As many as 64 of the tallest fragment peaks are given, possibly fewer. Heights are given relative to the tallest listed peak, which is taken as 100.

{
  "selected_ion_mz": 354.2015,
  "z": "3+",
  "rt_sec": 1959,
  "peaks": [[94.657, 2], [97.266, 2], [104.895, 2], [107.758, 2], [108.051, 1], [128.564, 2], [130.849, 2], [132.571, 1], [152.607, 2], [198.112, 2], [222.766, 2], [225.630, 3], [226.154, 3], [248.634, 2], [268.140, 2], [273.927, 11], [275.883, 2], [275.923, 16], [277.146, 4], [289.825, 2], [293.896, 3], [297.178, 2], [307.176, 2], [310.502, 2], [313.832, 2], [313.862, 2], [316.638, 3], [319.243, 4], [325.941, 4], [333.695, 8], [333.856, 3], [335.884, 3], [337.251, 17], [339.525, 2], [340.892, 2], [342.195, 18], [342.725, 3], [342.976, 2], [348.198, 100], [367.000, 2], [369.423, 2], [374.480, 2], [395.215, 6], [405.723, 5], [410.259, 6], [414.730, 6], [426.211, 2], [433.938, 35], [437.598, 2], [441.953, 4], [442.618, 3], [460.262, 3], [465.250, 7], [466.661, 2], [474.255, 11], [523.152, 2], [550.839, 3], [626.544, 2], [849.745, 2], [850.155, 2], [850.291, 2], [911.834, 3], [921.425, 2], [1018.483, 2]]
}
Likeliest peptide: TRHTGFKTL
Estimated confidence: 0.95
Competing matches: n/a
Chemical formula: C47H77N15O13
Error: +0.1 ppm
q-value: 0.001
From protein: ARL14 effector protein (ARL14EP, Q8N8R7)
Location: 23-31
Species: Homo sapiens
Measured neutral mass: 1059.583 Da
Stretches of unproven order: T1-H3, F6-K7
Identified fragments: {"b3^2": 198.112, "b4^2": 248.634, "b5-H2O^2": 268.140, "b5^2": 277.146, "y6^2": 333.695, "precursor-H2O^3": 348.198, "b3": 395.215, "b7-H2O^2": 405.723, "b7^2": 414.730, "b8^2": 465.250}

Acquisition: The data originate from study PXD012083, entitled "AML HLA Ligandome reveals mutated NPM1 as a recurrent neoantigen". organism=Homo sapiens. Sample details: material: peripheral blood mononuclear cells; clinical group: acute myeloid leukemia; extract: HLA-bound peptides (immunoprecipitation). There was no protease digestion in this experiment. Note that fragmentation was by CID.